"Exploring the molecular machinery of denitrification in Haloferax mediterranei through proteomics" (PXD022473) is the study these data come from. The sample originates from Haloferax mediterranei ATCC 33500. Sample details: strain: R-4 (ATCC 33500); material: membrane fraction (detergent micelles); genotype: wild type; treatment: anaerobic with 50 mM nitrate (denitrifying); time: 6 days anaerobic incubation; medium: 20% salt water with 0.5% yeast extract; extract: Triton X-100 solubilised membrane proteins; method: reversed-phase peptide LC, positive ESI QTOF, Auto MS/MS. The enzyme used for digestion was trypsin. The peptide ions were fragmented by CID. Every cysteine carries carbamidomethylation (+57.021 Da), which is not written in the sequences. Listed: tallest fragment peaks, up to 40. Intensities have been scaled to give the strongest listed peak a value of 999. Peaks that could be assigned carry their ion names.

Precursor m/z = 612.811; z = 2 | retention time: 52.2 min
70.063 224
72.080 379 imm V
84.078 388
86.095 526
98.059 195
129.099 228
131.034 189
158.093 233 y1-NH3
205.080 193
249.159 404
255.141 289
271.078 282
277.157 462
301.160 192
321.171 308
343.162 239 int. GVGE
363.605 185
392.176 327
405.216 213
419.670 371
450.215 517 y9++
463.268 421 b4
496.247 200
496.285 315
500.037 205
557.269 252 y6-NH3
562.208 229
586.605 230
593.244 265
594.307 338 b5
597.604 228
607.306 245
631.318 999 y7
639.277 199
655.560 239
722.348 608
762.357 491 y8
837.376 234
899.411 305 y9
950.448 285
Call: (+27.99)-VVVHMGVGEGGR
Assignment confidence: outside chance